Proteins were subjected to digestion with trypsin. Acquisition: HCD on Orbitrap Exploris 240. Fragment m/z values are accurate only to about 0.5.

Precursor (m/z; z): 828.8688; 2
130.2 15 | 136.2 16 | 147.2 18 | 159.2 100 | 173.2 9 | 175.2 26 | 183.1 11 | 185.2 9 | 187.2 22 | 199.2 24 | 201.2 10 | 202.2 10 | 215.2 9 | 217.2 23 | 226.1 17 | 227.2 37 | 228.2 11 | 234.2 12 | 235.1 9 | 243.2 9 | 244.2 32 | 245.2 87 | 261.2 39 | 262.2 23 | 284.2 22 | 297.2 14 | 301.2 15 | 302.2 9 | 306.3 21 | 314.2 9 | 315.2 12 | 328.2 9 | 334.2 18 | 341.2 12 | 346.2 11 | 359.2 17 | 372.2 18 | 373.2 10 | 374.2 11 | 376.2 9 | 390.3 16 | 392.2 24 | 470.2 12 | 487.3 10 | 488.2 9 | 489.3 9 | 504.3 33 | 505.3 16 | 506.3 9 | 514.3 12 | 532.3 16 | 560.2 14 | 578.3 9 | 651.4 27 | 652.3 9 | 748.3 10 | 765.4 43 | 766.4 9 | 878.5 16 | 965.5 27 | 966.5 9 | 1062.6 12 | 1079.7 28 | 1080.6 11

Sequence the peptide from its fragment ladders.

The precursor sits at m/z 828.8688 with charge 2+, so the neutral mass is 1655.723 Da.

Reading from the C-terminal end, the y series starts at water plus a proton (19.018):
y1 147.2: +128.2 = K/Q
y2 261.2: +114.0 = N
y3 390.3: +129.1 = E
y4 504.3: +114.0 = N
y5 651.4: +147.1 = F
y6 765.4: +114.0 = N
y7 878.5: +113.1 = L/I
y8 965.5: +87.0 = S
y9 1079.7: +114.2 = N
Last y ion to whole peptide (MH+): 577.0 = a gap (residues unknown)

b series, reading in from the N-terminus, initial value a proton (1.007):
b2 245.2: +244.2 = a mass that would fit D + E, or F + P, or L/I + M, or M(+15.99) + P
b3 392.2: +147.0 = F
b4 578.3: +186.1 = W

These singly charged ions give only part of the sequence: (244.2 Da)FWNSLNFNEN(K/Q). Read L as L or I.

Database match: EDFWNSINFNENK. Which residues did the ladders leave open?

ED weighs 244.070, for the gap of 244.2.
Peptide mass: 1655.722 Da (calculated).

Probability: 0.99
Assigned peaks:
mz,ion
147.2,y1
261.2,y2
390.3,y3
504.3,y4
651.4,y5
765.4,y6
878.5,y7
965.5,y8
1079.7,y9
245.2,b2
392.2,b3
578.3,b4
243.2,y2-18
244.2,y2-17
372.2,y3-18
487.3,y4-17
227.2,b2-18
374.2,b3-18
560.2,b4-18
217.2,a2
159.2,immonium W
652.3,y5 13C
766.4,y6 13C
966.5,y8 13C
1080.6,y9 13C